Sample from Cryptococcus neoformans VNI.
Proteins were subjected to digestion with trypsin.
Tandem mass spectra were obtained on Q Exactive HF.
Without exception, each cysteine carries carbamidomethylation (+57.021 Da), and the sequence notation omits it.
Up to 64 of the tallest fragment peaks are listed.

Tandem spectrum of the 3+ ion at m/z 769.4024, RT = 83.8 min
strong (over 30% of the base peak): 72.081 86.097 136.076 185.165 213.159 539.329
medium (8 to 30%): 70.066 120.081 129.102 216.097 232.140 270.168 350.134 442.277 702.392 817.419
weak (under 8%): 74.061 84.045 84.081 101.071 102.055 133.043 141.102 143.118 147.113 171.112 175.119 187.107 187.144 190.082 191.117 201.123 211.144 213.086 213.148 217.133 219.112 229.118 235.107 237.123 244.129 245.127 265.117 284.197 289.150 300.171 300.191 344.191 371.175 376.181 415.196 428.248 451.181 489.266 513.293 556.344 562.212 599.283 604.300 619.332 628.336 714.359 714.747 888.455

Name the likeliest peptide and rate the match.
#1 LVSQKPLCVETYADYPPLGR (99%)

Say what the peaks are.
175.12 y1; 232.14 y2; 442.28 y4; 539.33 y5; 270.17 y5++; 702.39 y6; 817.42 y7; 888.46 y8; 213.16 b2; 300.19 b3; 428.25 b4; 556.34 b5; 513.29 b9++; 628.34 b11++; 619.33 b11-H2O++; 185.17 a2; 143.12 internal LG-CO; 171.11 internal LG; 187.11 internal VS; 201.12 internal VE-CO; 211.14 internal PL; 216.10 internal SQ; 229.12 internal VE; 235.11 internal YA; 237.12 internal TY-CO; 265.12 internal TY; 344.19 internal SQK; 350.13 internal YAD; 371.18 internal PLC; 451.18 internal TYAD; 599.28 internal PLCVE; 70.07 imm(P); 72.08 imm(V); 74.06 imm(T); 84.05 imm(E-H2O); 84.08 imm(K-NH3); 86.10 imm(L/I); 101.07 imm(Q); 102.06 imm(E); 133.04 imm(C(cam)); 136.08 imm(Y)

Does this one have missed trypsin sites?
Missed sites: 0.

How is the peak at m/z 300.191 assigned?
The annotation at m/z 300.191 is b3, which stands for the first 3 residues (LVS), charge 1+.

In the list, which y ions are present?
y1, y2, y4, y5, y6, y7 and y8.

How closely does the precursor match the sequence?
A theoretical m/z of 769.3998 puts the error at +3.3 ppm.